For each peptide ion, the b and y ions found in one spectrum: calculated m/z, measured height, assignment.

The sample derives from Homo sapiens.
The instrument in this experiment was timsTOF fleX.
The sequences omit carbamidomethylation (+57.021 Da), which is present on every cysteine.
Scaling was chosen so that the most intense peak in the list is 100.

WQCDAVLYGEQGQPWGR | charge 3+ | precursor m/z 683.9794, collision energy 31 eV
232.1404	43	y2
414.7092	40	y7^2
418.2197	42	y3
475.1758	51	b3
479.2305	58	y8^2
507.7412	48	y9^2
515.2725	55	y4
589.2729	66	y10^2
590.2028	45	b4
643.3311	20	y5
645.8149	50	y11^2
661.2399	62	b5
700.3525	54	y6
760.3083	47	b6
828.4111	40	y7
873.3923	58	b7
957.4537	39	y8
1014.4752	100	y9
1036.4557	26	b8
1177.5385	19	y10
1407.5997	39	b12

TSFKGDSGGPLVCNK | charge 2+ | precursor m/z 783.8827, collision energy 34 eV
421.1864	100	y3
464.2504	73	b4
520.2548	24	y4
636.2988	60	b6
844.4346	62	y8
931.4666	40	y9
1047.5105	62	b11
1103.5150	56	y11
1146.5790	10	b12

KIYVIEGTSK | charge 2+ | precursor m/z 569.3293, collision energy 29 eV
392.2140	26	y4
405.2496	34	b3
521.2566	24	y5
617.4021	31	b5
634.3406	49	y6
733.4091	93	y7
746.4447	19	b6
803.4662	14	b7
896.4724	100	y8
904.5139	26	b8
991.5459	19	b9
1009.5565	32	y9

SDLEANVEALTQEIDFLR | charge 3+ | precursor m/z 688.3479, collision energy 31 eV
288.2030	30	y2
316.1503	19	b3
435.2714	71	y3
445.1929	18	b4
511.2693	67	y8^2
516.2300	30	b5
550.2984	74	y4
567.8113	40	y9^2
603.3299	34	y10^2
630.2729	31	b6
667.8512	47	y11^2
729.3414	77	b7
809.9254	14	y14^2
858.3840	43	b8
874.4467	47	y15^2
929.4211	89	b9
930.9887	35	y16^2
1021.5313	75	y8
1042.5051	100	b10
1134.6154	24	y9
1205.6525	27	y10
1334.6951	21	y11
1433.7634	6	y12

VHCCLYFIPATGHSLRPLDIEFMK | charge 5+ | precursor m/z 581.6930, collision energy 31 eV
279.1016	8	b4^2
397.1653	54	b3
554.2643	27	y4
557.1959	55	b4
667.3484	77	y5
670.2800	73	b5
674.8683	66	y11^2
743.3978	43	y12^2
771.9085	57	y13^2
782.3753	56	y6
822.4323	39	y14^2
833.3433	55	b6
857.9509	100	y15^2
906.4773	55	y16^2
980.4117	52	b7
992.5121	8	y8

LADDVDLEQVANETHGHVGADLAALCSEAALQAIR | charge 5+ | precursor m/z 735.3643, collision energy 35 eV
359.2401	6	y3
415.1823	52	b4
487.2987	30	y4
600.3828	66	y5
671.4199	30	y6
742.4570	100	y7
854.3947	31	b16^2
865.4487	33	y17^2
922.9241	70	b17^2
958.5316	43	y9
972.4583	65	b18^2
999.4630	30	b9
1094.0011	43	b21^2
1098.5314	21	b10
1118.5623	47	y10
1150.5431	35	b22^2
1186.0616	52	b23^2
1221.5802	25	b24^2
1231.6464	27	y11
1278.1223	58	b25^2

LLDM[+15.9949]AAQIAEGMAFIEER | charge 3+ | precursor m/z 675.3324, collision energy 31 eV
433.2041	64	y3
546.2882	54	y4
631.3120	90	b6
693.3566	60	y5
759.3705	82	b7
764.3937	100	y6
872.4546	95	b8
895.4342	83	y7
943.4918	41	b9
952.4557	98	y8
1072.5343	35	b10
1081.4983	55	y9
1129.5558	10	b11
1152.5354	42	y10
1260.5963	24	b12

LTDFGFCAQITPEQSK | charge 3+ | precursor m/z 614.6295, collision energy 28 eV
491.2460	13	y4
588.2988	100	y5
689.3464	52	y6
756.8612	83	y13^2
802.4305	80	y7
912.3920	44	b8
930.4891	52	y8
1040.4506	16	b9

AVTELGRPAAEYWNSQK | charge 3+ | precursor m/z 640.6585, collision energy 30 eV
272.1605	11	b3
362.2034	9	y3
364.2085	19	b7^2
401.2031	11	b4
476.2463	13	y4
514.2872	9	b5
571.3086	7	b6
597.2829	27	y10^2
662.3256	13	y5
675.3335	17	y11^2
703.8442	65	y12^2
727.4097	13	b7
760.3862	39	y13^2
823.4021	10	b15^2
824.9075	30	y14^2
825.3890	14	y6
875.4314	100	y15^2
887.4314	10	b16^2
895.4996	6	b9
924.9656	11	y16^2
954.4316	11	y7
966.5367	7	b10
1025.4686	12	y8
1095.5793	10	b11
1096.5059	8	y9
1193.5586	6	y10
1258.6426	17	b12